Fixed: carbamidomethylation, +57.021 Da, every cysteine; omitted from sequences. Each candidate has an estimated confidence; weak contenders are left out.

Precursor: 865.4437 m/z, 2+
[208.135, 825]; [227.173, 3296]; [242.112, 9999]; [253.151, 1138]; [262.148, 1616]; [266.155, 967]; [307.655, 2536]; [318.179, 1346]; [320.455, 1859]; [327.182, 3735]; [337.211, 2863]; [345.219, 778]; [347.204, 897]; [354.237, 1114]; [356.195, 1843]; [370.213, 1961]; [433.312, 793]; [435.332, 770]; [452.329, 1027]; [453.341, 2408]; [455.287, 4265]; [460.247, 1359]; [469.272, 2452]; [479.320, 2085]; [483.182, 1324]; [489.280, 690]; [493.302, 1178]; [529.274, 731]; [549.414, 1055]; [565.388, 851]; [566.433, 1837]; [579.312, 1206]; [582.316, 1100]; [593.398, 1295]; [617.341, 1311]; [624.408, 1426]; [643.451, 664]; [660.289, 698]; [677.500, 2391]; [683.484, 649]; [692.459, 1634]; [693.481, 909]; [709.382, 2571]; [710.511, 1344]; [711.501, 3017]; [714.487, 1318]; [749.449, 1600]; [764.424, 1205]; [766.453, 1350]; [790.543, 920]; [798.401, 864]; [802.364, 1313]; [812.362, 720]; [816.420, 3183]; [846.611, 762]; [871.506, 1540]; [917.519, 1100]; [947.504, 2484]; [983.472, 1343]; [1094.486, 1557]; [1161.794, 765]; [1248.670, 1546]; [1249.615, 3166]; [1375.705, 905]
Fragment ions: 242.112 -> b3, 816.420 -> y8, 460.247 -> y4, 983.472 -> y10-H2O, 582.316 -> b6, 1375.705 -> y13, 798.401 -> y8-H2O, 345.219 -> y3
Best match: [Acetyl]-AAGLQVFGQPASTDVAR
Conf.: 90%
Monoisotopic mass: 1728.8795 Da
Precursor mass error: -3.8 ppm
Bond coverage: 6 of 16
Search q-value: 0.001
Measured neutral mass: 1728.873 Da
Order taken from the database: A1-G3, Q5-V6, F7-Q9, P10-T13, V15-R17

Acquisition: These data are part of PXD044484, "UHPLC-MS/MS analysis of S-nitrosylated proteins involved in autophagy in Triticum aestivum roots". The sample was sourced from Triticum aestivum. Recorded for this sample: strain: Kazanskaya Yubileinaya; material: root tips; extract: water-soluble proteins, in-gel trypsin digest of excised gel band. Digestion of the proteins employed trypsin. The mass spectrometer used for acquisition was timsTOF Pro 2.